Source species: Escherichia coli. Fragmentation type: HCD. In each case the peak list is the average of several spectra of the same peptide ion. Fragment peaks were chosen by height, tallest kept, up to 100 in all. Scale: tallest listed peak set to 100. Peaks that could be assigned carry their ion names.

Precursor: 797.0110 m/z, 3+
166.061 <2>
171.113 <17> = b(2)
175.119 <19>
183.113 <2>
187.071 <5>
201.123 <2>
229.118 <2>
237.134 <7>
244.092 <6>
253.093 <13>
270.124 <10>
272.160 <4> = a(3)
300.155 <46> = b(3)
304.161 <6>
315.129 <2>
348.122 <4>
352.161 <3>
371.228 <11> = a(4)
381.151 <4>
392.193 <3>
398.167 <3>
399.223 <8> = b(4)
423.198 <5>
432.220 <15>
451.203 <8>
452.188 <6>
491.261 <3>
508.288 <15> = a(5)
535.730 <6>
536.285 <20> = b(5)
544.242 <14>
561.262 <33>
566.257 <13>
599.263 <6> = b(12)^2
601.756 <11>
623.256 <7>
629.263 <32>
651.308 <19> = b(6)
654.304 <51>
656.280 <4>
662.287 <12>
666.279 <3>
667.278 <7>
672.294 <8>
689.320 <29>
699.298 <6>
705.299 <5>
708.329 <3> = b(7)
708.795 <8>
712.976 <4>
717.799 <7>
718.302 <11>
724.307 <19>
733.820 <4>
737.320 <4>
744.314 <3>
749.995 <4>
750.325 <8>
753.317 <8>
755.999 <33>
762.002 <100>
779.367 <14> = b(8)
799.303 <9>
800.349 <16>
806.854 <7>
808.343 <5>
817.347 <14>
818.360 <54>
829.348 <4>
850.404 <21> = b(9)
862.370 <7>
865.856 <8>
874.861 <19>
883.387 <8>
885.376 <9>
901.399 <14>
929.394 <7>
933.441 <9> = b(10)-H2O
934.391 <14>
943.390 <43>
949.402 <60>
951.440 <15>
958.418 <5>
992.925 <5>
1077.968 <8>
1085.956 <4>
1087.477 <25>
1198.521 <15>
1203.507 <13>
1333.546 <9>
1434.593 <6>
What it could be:
1) IGEVHDGAATMDWMEQEQERG (99%)
Molecular formula: C98H149N29O37S2; Share of listed intensity explained: 16%; Bond coverage: 9 of 20; Protein match: Elongation factor G (fusA, P0A6M8)